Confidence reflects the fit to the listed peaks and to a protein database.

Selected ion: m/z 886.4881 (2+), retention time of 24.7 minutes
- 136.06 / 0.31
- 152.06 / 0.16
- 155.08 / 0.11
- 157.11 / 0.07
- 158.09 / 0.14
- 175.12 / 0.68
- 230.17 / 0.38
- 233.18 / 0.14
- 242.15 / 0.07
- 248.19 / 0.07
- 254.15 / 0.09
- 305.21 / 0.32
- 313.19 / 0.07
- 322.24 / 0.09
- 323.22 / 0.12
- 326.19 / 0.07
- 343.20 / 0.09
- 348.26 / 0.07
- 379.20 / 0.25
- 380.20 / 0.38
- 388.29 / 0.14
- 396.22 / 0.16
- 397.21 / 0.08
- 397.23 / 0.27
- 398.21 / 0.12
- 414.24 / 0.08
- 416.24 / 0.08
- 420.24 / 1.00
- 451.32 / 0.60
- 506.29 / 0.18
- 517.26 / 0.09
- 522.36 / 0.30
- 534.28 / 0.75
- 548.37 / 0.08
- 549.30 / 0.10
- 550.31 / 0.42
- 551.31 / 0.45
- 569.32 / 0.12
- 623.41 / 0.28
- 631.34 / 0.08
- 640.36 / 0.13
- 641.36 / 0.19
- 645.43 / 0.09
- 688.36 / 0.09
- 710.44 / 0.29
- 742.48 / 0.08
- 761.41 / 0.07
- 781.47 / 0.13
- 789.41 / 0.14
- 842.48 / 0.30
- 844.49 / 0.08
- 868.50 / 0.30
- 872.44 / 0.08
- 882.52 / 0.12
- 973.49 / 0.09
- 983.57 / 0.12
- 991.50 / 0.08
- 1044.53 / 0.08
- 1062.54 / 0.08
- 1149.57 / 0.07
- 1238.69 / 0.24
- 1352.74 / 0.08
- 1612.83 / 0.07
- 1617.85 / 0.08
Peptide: [+304.2071]-DNPGTTTASTAK[+304.2071] (99%)
Molecular formula: C62[13C]14H128N16[15N]4O27
Theoretical neutral mass: 1770.9609 Da
Error: +0.4 ppm
Explained intensity: 45%
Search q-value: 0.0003
Observed mass: 1770.962 Da
Residues whose order the peaks leave open: none
Annotation: [(451.32, "y1"), (522.36, "y2"), (623.41, "y3"), (710.44, "y4"), (781.47, "y5"), (882.52, "y6"), (983.57, "y7"), (1238.69, "y10"), (1352.74, "y11"), (420.24, "b1"), (534.28, "b2"), (631.34, "b3"), (688.36, "b4"), (789.41, "b5"), (991.50, "b7"), (1062.54, "b8"), (1149.57, "b9"), (517.26, "b2-NH3"), (872.44, "b6-H2O"), (973.49, "b7-H2O"), (1044.53, "b8-H2O"), (506.29, "a2"), (761.41, "a5"), (155.08, "internal PG"), (305.21, "intact tag")]

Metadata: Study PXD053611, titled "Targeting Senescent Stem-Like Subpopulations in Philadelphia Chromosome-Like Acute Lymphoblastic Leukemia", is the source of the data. The biological source of the sample is Mus musculus. Sample conditions: run type: fraction series; material: leukemia cells from xenograft; health: CRLF2-rearranged Ph-like B-cell acute lymphoblastic leukemia; treatment: ruxolitinib in vivo; extract: TiO2 phosphopeptide enrichment; mixed channels: ruxolitinib 0, 3, 7, 28, 56 days in two xenograft models; fraction: 20. The proteins were cleaved with trypsin. Instrument: Q Exactive HF (fragmentation by HCD).